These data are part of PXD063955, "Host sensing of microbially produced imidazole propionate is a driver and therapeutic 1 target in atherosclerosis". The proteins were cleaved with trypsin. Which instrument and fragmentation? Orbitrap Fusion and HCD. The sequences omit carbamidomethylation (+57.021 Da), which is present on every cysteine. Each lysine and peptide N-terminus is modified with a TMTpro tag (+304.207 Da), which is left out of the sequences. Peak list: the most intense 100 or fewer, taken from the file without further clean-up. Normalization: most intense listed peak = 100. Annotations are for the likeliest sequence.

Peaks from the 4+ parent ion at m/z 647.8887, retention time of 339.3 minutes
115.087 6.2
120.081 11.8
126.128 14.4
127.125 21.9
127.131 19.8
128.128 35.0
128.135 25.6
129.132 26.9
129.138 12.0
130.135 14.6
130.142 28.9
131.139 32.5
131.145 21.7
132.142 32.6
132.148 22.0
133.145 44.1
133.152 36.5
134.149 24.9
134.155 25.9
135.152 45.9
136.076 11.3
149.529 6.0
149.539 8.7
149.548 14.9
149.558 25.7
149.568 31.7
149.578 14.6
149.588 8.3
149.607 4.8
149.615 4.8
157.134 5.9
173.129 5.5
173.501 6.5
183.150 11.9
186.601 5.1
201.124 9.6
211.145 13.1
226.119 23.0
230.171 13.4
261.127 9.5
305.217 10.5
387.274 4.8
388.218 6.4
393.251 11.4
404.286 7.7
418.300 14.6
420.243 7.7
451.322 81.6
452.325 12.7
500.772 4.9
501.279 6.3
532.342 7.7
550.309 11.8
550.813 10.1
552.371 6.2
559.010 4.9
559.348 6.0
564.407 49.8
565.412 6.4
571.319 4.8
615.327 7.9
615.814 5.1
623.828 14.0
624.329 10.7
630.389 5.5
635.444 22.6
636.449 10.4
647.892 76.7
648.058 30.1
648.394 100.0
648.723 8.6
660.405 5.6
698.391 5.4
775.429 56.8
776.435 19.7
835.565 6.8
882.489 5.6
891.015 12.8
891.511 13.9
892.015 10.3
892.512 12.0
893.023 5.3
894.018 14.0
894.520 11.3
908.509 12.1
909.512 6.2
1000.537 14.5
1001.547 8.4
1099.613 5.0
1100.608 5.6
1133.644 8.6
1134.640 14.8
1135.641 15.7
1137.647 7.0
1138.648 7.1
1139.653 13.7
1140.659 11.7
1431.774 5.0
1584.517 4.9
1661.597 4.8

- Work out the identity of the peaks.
  126.128 -> reporter, 127.125 -> reporter, 127.131 -> reporter, 128.128 -> reporter, 128.135 -> reporter, 129.132 -> reporter, 129.138 -> reporter, 130.135 -> reporter, 130.142 -> reporter, 131.139 -> reporter, 131.145 -> reporter, 132.142 -> reporter, 132.148 -> reporter, 133.145 -> reporter, 133.152 -> reporter, 134.149 -> reporter, 134.155 -> reporter, 135.152 -> reporter, 305.217 -> intact tag, 418.300 -> b1, 451.322 -> y1, 452.325 -> y1 13C, 532.342 -> b2, 564.407 -> y2, 565.412 -> y2 13C, 635.444 -> y3, 636.449 -> y3 13C, 647.892 -> precursor^4, 660.405 -> b3, 775.429 -> b4, 776.435 -> b4 13C, 835.565 -> y5, 1000.537 -> b6, 1001.547 -> b6 13C, 1099.613 -> b7, 1100.608 -> b7 13C

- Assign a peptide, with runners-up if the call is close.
  INQDPQVM(ox)LAPLISIALK (0.99)

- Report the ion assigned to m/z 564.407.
  m/z 564.407 = y2; the last 2 residues (LK), charge 1+.

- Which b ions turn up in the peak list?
  b1, b2, b3, b4, b6 and b7.

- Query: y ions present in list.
  y1, y2, y3 and y5.

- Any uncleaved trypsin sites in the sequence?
  Count: 0.